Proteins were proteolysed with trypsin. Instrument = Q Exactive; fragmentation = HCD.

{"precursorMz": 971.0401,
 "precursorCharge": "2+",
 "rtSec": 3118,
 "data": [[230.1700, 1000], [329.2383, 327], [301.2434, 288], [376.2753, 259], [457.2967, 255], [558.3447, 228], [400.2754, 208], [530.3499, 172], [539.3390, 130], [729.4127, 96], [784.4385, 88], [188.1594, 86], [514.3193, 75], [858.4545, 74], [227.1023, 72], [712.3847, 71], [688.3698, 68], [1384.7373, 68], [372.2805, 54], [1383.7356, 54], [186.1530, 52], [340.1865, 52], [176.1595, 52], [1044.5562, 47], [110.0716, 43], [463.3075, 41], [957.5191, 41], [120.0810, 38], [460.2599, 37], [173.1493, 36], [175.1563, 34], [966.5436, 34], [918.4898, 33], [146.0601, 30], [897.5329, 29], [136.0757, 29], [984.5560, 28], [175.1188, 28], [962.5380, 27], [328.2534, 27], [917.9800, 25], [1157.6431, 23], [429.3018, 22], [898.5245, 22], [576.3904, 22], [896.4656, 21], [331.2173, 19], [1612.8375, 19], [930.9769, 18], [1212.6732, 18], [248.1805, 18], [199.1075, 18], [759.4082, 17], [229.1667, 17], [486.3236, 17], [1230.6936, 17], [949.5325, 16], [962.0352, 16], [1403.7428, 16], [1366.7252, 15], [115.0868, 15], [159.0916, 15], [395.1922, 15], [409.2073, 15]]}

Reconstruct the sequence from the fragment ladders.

For precursor m/z 971.0401 and charge 2+: neutral mass 1940.066 Da.

y-ion ladder, read starting at the C-terminus, from H2O plus a proton (19.018):
y1 376.2753: +357.2575 = K(+229.16)
y2 539.3390: +163.0637 = Y
y3 729.4127: +190.0737 = W(+3.99)
y4 858.4545: +129.0418 = E
y5 957.5191: +99.0646 = V
y6 1044.5562: +87.0371 = S
y7 1157.6431: +113.0869 = L/I
y9 1383.7356: +226.0925 = maybe E + P; order not shown
y(n) 1612.8375: +229.1019 = maybe Q + T; order not shown
From the final y ion to the full peptide (MH+): 328.24 = V with the terminal +229.16

Take a proton (1.007) as the start and read the b series from the N-terminus:
b1 329.2383: +328.2310 = V with the terminal +229.16
b2 400.2754: +71.0371 = A
b3 457.2967: +57.0213 = G
b4 558.3447: +101.0480 = T
b6 784.4385: +226.0938 = maybe E + P; order not shown
b8 984.5560: +200.1175 = maybe L/I + S, or T + V; order not shown
b10 1212.6732: +228.1172 = maybe D + L/I, or E + V; order not shown
MH+ less water exceeds the last b ion by 710.39, corresponding to an open gap

Partial sequence: (+229.16)-VAGT<gap 226.0938>LSVEW(+3.99)YK(+229.16). L stands for leucine or isoleucine, which have the same mass.

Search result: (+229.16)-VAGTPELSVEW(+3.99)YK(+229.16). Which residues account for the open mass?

226.0938: PE, 226.095 by calculation
Whole peptide: calculated 1940.066 Da, measured 1940.066.

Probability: 90%
Fragment ions: imm(Y) at 136.0757, imm(W) at 159.0916, internal TP at 199.1075, internal PE at 227.1023, whole tag at 230.1700, a1 at 301.2434, b1 at 329.2383, internal PEL at 340.1865, a2 at 372.2805, y1 at 376.2753, b2 at 400.2754, a3 at 429.3018, b3 at 457.2967, a4 at 530.3499, y2 at 539.3390, b4 at 558.3447, y3-NH3 at 712.3847, y3 at 729.4127, b6 at 784.4385, y4 at 858.4545, y5 at 957.5191, parent-H2O^2 at 962.0352, parent-H2O^2 M+1 at 962.5380, b8-H2O at 966.5436, b8 at 984.5560, y6 at 1044.5562, y7 at 1157.6431, b10 at 1212.6732, y9 at 1383.7356, b11-H2O at 1384.7373, y12 at 1612.8375